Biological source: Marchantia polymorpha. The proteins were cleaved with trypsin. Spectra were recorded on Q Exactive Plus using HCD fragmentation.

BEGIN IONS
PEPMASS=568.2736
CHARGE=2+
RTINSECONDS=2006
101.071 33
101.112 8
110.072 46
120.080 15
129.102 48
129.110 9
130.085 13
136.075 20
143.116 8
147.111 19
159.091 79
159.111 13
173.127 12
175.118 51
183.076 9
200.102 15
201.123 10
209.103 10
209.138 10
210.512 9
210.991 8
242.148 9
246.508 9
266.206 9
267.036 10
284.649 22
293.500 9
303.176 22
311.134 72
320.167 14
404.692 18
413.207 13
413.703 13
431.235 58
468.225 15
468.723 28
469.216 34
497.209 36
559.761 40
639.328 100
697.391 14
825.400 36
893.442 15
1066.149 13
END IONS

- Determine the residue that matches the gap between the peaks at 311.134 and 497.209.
  The distance between the peaks is 186.075, which fits the residue mass of tryptophan (W), 186.079.

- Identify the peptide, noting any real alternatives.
  [Gln->pyro-Glu]-QAQWAHQQR (0.99)

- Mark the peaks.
  639.33,y5
159.09,immonium W
311.13,b3
431.24,y3
175.12,y1
110.07,immonium H
559.76,precursor-NH3^2+
497.21,b4
825.40,y6
469.22,a4
101.07,immonium Q
468.72,y7-NH3^2+
284.65,y4^2+
303.18,y2
404.69,y6-NH3^2+
200.10,internal AQ
320.17,y5^2+
413.21,y6^2+
209.10,internal AH
183.08,b2